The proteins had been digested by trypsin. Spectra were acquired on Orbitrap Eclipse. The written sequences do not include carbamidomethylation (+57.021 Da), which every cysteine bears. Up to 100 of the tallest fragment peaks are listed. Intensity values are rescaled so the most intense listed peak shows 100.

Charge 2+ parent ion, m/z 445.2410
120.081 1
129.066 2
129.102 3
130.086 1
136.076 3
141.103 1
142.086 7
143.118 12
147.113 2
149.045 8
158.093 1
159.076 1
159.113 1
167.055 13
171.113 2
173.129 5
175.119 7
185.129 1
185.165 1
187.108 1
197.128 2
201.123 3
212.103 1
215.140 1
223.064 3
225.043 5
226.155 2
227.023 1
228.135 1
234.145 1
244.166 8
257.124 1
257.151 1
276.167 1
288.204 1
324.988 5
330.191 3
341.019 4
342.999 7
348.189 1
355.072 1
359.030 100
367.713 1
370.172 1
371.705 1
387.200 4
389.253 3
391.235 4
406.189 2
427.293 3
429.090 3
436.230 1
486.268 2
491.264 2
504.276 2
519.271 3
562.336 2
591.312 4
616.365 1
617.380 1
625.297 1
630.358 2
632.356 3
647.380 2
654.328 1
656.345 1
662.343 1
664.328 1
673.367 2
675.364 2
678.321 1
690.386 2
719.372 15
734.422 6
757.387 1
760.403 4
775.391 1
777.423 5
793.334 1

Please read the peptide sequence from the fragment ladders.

In neutral form, the 2+ precursor at m/z 445.2410 has a mass of 888.467 Da.

The y series goes from the C-terminus, and its starting value is water plus a proton (19.018):
y1 175.119: +156.101 = R
y2 276.167: +101.048 = T
y3 389.253: +113.086 = L/I
y4 504.276: +115.023 = D
y5 591.312: +87.036 = S
y6 662.343: +71.031 = A
y7 719.372: +57.029 = G
End of the y ladder to MH+: 170.10 = possibly A + V, or G + L/I

b series, N-terminal residue first, counted from a proton (1.007):
b2 171.113: +170.106 = possibly A + V, or G + L/I
b3 228.135: +57.022 = G

The steps fix (170.106 Da)GASDLTR, where a mass stands for residues that they leave open. Any L could be I.

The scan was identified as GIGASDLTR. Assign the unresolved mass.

170.106 = GI (calculated 170.106)
Its calculated mass is 888.466 Da, and the precursor gives 888.467.

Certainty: confident, 99%
Interpreted peaks:
* 143.118 = a2+
* 158.093 = y1-NH3+
* 171.113 = b2+
* 175.119 = y1+
* 228.135 = b3+
* 276.167 = y2+
* 389.253 = y3+
* 436.230 = precursor-H2O++
* 486.268 = y4-H2O+
* 504.276 = y4+
* 591.312 = y5+
* 662.343 = y6+
* 719.372 = y7+